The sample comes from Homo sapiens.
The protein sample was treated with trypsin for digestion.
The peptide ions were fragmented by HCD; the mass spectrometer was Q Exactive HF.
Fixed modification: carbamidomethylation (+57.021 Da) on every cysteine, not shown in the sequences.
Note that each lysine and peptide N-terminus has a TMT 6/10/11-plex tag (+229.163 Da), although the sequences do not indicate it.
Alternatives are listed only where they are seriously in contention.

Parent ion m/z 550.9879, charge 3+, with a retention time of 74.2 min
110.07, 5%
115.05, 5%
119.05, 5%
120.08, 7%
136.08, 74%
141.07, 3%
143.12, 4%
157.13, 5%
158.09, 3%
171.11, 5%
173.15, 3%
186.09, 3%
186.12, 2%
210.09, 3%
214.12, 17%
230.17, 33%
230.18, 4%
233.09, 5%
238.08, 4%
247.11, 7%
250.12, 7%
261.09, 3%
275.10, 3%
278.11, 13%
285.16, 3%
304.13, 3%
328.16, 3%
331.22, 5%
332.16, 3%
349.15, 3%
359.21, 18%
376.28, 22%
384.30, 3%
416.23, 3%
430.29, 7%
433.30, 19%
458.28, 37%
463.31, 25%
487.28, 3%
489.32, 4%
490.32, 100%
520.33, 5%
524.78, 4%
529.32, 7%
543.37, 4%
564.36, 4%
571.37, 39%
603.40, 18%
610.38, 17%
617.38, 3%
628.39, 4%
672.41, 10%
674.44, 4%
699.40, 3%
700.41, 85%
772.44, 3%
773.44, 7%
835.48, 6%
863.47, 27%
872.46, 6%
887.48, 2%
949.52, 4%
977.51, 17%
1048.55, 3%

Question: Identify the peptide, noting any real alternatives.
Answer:
1) EVLEYNAIGGK | 0.99

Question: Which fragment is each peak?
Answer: 115.05 [int GG], 136.08 [Y immonium], 143.12 [int IG-CO], 158.09 [int NA-CO], 171.11 [int IG], 186.09 [int NA], 230.17 [whole tag], 250.12 [int YN-CO], 278.11 [int YN], 331.22 [a1], 349.15 [int YNA], 359.21 [b1], 376.28 [y1], 430.29 [a2], 433.30 [y2], 458.28 [b2], 490.32 [y3], 543.37 [a3], 571.37 [b3], 603.40 [y4], 672.41 [a4], 674.44 [y5], 700.41 [b4], 835.48 [a5], 863.47 [b5], 949.52 [a6], 977.51 [b6], 1048.55 [b7]